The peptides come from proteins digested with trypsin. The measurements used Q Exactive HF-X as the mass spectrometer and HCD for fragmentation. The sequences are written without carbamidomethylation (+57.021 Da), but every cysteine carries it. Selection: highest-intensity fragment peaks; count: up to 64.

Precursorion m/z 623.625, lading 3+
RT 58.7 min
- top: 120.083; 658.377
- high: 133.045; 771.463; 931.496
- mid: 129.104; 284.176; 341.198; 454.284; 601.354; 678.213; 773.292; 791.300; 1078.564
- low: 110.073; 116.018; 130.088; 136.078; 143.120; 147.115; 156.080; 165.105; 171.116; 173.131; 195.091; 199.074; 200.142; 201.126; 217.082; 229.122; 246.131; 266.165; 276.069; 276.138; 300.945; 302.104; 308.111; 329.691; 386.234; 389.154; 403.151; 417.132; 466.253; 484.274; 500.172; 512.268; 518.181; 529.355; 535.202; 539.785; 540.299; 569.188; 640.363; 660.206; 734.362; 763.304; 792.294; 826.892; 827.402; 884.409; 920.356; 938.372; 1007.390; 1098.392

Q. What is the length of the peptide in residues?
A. Number of residues: 16.

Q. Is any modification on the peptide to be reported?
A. Yes. Modification list: deamidation on N2.

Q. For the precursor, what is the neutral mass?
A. 1867.853 Da, found by subtracting 1.00728 from the m/z and multiplying the difference by 3.

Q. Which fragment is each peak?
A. 110.073 -> imm. H; 120.083 -> imm. F; 129.104 -> y1-18; 130.088 -> y1-17; 133.045 -> imm. C(cam); 143.120 -> internal LG-28; 147.115 -> y1; 171.116 -> internal LG; 195.091 -> internal GH; 199.074 -> b2-18; 217.082 -> b2; 266.165 -> y2-18; 276.069 -> internal DC; 284.176 -> y2; 302.104 -> internal N(+0.98)GE; 308.111 -> internal FC; 329.691 -> y6^2; 341.198 -> y3; 386.234 -> y7^2; 389.154 -> internal DCL; 403.151 -> b4; 417.132 -> internal N(+0.98)GED; 454.284 -> y4; 466.253 -> y8^2; 500.172 -> b5-18; 518.181 -> b5; 539.785 -> y9^2; 601.354 -> y5; 658.377 -> y6; 660.206 -> b6-18; 678.213 -> b6; 763.304 -> a7; 771.463 -> y7; 773.292 -> b7-18; 791.300 -> b7; 826.892 -> y14^2; 884.409 -> y15^2; 920.356 -> b8-18; 931.496 -> y8; 938.372 -> b8; 1078.564 -> y9; 1098.392 -> b9

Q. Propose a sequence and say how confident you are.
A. TN(+0.98)GEDCLFCLGFLGHK
Probability correct: 99%